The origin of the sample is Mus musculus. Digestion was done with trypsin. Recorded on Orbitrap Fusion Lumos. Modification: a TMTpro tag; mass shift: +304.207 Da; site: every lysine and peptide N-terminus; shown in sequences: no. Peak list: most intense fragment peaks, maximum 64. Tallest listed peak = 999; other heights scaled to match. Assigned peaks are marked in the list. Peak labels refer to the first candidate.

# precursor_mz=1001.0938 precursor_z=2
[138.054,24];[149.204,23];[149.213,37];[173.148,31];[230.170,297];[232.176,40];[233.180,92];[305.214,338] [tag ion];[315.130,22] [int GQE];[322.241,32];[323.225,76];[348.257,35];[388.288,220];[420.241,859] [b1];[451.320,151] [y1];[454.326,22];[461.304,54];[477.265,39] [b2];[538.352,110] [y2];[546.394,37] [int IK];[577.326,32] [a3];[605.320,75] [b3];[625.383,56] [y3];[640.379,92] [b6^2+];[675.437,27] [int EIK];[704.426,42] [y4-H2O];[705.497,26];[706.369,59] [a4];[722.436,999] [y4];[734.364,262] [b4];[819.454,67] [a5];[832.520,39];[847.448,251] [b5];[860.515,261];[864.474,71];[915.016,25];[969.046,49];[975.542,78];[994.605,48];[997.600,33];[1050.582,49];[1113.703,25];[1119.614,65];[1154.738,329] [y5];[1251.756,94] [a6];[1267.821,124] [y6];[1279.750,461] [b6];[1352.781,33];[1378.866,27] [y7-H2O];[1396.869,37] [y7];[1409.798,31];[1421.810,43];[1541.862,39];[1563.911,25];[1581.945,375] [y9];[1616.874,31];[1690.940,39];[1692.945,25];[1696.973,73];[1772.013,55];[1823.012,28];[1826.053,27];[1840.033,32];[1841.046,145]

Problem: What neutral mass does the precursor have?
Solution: Take the m/z, subtract 1.00728, multiply what remains by 2, and you get 2000.173 Da.

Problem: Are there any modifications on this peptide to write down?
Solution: Yes. Present: deamidation on N1.

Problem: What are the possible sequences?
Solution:
1) N(deam)GQEIKPSSK 99%

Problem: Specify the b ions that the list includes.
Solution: b1, b2, b3, b4, b5 and b6.

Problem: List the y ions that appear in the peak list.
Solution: y1, y2, y3, y4, y5, y6, y7 and y9.